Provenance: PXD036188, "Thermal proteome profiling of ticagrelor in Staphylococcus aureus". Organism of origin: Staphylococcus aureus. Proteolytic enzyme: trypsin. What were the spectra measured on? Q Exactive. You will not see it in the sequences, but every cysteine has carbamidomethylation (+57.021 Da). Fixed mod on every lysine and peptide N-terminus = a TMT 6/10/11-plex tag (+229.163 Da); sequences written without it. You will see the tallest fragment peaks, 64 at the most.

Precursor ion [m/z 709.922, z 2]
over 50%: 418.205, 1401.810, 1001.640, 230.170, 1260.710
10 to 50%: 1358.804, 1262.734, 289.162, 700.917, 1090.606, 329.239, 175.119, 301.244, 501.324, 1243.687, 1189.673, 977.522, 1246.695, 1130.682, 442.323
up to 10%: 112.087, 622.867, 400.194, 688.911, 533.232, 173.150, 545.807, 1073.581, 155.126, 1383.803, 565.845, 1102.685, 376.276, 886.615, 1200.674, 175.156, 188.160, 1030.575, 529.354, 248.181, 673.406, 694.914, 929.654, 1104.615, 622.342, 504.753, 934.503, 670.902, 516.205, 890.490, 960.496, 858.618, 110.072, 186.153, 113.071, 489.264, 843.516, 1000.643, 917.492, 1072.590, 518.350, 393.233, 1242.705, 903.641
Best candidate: VLSKDEGGR - 0.99
Mods: only the fixed ones; Elemental formula: C55[13C]8H109N15[15N]2O19; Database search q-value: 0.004; Termini: one end was not made by the enzyme
Annotated peaks: y1 at 175.119 | y3 at 289.162 | y4 at 418.205 | y5 at 533.232 | y6 at 890.490 | y7 at 977.522 | y7++ at 489.264 | y8 at 1090.606 | y8++ at 545.807 | b1 at 329.239 | b2 at 442.323 | b3 at 529.354 | b4 at 886.615 | b5 at 1001.640 | b5++ at 501.324 | b6 at 1130.682 | b6++ at 565.845 | b8++ at 622.867 | y4-H2O at 400.194 | y5-NH3 at 516.205 | y7-NH3 at 960.496 | y8-H2O at 1072.590 | y8-NH3 at 1073.581 | a1 at 301.244 | a4 at 858.618 | a6 at 1102.685 | p-H2O++ at 700.917 | internal-LSKD at 673.406 | Imm-R-NH3 at 112.087 | cleaved tag at 230.170